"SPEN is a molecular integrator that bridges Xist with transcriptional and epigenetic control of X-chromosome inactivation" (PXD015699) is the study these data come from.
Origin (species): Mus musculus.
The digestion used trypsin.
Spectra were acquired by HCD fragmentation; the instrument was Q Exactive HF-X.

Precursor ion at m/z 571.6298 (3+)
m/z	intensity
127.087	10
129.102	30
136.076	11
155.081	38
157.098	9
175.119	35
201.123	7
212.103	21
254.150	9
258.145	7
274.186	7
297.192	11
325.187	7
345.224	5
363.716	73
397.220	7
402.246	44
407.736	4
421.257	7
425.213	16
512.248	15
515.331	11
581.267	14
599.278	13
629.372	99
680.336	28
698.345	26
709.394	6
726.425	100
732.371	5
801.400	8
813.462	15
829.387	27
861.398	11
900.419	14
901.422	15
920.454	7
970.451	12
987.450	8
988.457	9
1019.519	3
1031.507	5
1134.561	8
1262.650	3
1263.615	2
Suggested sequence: SSLHSSVMASPGGLGAVR
ID confidence: very strong
Modifications: none | Chemical formula: C71H121N23O24S | Calculated mass: 1711.8676 Da | Error: +0.0 ppm | Intensity explained: 81% | Backbone bonds with an ion: 13 of 17 | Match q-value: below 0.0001 | Protein: Anillin (Anln, Q8K298) | Species: Mus musculus | Observed mass: 1711.868 Da | Stretches of unproven order: S1-H4
Fragment assignments:
127.087	10	int(PG-CO)
129.102	30	?
136.076	11	?
155.081	38	int(PG)
157.098	9	?
175.119	35	y1
201.123	7	int(SL)
212.103	21	int(PGG)
254.150	9	?
258.145	7	?
274.186	7	y2
297.192	11	?
325.187	7	int(PGGL)
345.224	5	y3
363.716	73	y8++
397.220	7	a4
402.246	44	y4
407.736	4	?
421.257	7	?
425.213	16	b4
512.248	15	b5
515.331	11	y5
581.267	14	b6-H2O
599.278	13	b6
629.372	99	y7
680.336	28	b7-H2O
698.345	26	b7
709.394	6	y8-NH3
726.425	100	y8
732.371	5	?
801.400	8	?
813.462	15	y9
829.387	27	b8
861.398	11	?
900.419	14	b9
901.422	15	b9 13C
920.454	7	?
970.451	12	?
987.450	8	b10
988.457	9	b10 13C
1019.519	3	?
1031.507	5	?
1134.561	8	?
1262.650	3	?
1263.615	2	?